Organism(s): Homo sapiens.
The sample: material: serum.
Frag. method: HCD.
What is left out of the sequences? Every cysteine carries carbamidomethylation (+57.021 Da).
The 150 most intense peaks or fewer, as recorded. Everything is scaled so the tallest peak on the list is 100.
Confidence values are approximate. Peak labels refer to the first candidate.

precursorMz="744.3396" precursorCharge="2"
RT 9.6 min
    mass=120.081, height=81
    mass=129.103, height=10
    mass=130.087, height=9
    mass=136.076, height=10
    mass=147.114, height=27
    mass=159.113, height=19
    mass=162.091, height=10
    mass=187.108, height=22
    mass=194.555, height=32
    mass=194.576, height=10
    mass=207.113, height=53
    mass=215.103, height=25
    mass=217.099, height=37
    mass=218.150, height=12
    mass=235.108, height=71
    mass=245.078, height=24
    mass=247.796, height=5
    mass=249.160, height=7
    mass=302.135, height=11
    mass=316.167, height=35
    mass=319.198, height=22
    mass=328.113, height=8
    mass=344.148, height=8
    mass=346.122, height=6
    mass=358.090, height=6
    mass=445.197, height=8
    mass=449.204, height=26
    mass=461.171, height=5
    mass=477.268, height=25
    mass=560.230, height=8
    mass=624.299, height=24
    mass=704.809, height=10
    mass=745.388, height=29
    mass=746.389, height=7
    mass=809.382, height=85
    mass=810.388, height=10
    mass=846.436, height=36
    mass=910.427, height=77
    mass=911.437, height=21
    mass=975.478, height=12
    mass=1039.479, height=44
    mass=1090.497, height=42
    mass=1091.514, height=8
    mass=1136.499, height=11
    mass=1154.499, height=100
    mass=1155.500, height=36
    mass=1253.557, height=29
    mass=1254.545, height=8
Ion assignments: 120.081 [immonium F] | 129.103 [y1-H2O] | 130.087 [y1-NH3] | 147.114 [y1] | 159.113 [SV-CO internal] | 187.108 [SV internal] | 207.113 [a2] | 215.103 [VD internal] | 217.099 [b2-H2O] | 218.150 [y2] | 235.108 [b2] | 245.078 [DE internal] | 302.135 [SVD internal] | 316.167 [b3-H2O] | 319.198 [y3] | 328.113 [DET-H2O internal] | 344.148 [VDE internal] | 346.122 [DET internal] | 449.204 [b4] | 477.268 [y5] | 560.230 [b5-H2O] | 624.299 [y6] | 745.388 [y8-CH4SO] | 746.389 [y8-CH4SO isotope] | 809.382 [y8] | 810.388 [y8 isotope] | 846.436 [y9-CH4SO] | 910.427 [y9] | 911.437 [y9 isotope] | 975.478 [y10-CH4SO] | 1039.479 [y10] | 1090.497 [y11-CH4SO] | 1136.499 [y11-H2O] | 1154.499 [y11] | 1155.500 [y11 isotope] | 1253.557 [y12]
ID: FSVDETGQM[Oxidation]SATAK (prob. 99%)
Mods: oxidation on M9
Chemical formula: C61H98N16O25S
Monoisotopic mass: 1486.6610 Da
Error: +2.5 ppm
Share of listed intensity explained: 90%
Cleavages seen: 10 of 13
From protein: Retinol-binding protein 4 (RBP4, P02753)
Taxon: Homo sapiens
Measured neutral mass: 1486.665 Da
Residues the ladder does not order: F1-S2, G7-Q8, S10-A11